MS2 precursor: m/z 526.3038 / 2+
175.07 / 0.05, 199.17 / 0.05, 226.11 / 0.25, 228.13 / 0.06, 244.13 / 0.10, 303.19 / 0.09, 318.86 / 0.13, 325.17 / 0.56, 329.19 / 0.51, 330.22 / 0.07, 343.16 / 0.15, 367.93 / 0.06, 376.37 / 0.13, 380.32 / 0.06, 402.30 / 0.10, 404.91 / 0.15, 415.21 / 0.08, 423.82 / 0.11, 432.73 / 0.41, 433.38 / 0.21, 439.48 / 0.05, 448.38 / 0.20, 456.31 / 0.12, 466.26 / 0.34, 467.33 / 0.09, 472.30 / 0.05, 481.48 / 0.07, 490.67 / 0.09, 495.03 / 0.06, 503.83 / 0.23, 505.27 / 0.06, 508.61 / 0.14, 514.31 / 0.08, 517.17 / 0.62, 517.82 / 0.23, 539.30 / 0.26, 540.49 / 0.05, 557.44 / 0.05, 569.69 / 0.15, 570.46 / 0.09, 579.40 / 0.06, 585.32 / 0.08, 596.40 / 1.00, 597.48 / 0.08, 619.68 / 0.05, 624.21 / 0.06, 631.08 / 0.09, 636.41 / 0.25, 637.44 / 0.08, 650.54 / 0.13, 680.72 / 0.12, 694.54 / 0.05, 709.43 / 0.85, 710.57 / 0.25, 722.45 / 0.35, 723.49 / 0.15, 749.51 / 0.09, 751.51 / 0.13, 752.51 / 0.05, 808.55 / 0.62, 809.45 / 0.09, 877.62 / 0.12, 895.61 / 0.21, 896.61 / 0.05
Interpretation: [Carbamidomethyl]-VSVLGHVQR 70% / anything else 30%
Neutral mass: 1050.593 Da
Ion assignments:
mz,ion
175.07,y1
303.19,y2
402.30,y3
539.30,y4
596.40,y5
709.43,y6
808.55,y7
404.91,y7(2+)
895.61,y8
448.38,y8(2+)
244.13,b2
343.16,b3
456.31,b4
650.54,b6
749.51,b7
877.62,b8
579.40,y5-NH3
226.11,b2-H2O
325.17,b3-H2O
517.17,precursor-H2O(2+)
540.49,y4 isotope
597.48,y5 isotope
710.57,y6 isotope
809.45,y7 isotope
896.61,y8 isotope

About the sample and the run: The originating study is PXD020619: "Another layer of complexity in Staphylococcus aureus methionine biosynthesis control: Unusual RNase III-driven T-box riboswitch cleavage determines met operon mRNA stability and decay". The sample is from Staphylococcus aureus subsp. aureus str. Newman. Sample details: strain: Newman; material: cells; medium: chemically defined medium without methionine; treatment: methionine addition after methionine deprivation; dose: 10 mM methionine; time: 60 min after methionine addition; method: Orbitrap Elite, label-free. The sample was digested using trypsin. These are CID spectra. Fragments were measured at unit resolution, so match them within 0.5 m/z.